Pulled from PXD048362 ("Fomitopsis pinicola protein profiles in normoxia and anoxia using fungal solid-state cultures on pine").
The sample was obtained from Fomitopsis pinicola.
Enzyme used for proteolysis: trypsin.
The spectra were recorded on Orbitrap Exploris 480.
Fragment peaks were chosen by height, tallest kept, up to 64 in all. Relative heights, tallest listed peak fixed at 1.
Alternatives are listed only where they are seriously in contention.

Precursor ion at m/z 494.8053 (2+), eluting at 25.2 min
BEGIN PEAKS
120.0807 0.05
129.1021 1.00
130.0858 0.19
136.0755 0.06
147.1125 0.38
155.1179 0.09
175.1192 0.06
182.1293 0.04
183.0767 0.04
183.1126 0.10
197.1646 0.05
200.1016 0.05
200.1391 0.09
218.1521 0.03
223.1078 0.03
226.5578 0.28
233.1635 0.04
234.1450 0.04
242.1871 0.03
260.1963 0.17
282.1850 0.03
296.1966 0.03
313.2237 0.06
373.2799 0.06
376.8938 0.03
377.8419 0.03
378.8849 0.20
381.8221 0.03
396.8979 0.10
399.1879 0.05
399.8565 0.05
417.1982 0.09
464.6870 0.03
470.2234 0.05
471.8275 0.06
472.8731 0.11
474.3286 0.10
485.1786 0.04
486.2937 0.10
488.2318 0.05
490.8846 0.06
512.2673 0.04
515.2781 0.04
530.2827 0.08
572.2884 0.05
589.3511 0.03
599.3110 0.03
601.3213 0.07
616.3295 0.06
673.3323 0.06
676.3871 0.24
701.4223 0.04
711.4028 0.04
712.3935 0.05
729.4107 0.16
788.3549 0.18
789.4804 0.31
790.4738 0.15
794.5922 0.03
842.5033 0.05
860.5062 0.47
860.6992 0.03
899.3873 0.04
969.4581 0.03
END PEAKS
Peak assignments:
147.1125	y1
260.1963	y2
373.2799	y3
474.3286	y4
589.3511	y5
676.3871	y6
860.5062	y8
200.1391	b2
313.2237	b3
515.2781	b5
616.3295	b6
729.4107	b7
842.5033	b8
129.1021	y1-H2O
130.0858	y1-NH3
242.1871	y2-H2O
182.1293	b2-H2O
183.1126	b2-NH3
296.1966	b3-NH3
711.4028	b7-H2O
712.3935	b7-NH3
701.4223	a7
486.2937	p-NH3^2
417.1982	int(ISDT)
Rank 1: KAISDTLLK
Estimated confidence: almost certain, 99%
Modifications: none | Elemental formula: C44H81N11O14 | Theoretical neutral mass: 987.5964 Da | Mass error: -0.4 ppm | Matched intensity: 56% | Source protein: ATP citrate synthase (FOMPIDRAFT_1056543, S8DIY9) | Location: 178-186 | Neutral mass: 987.596 Da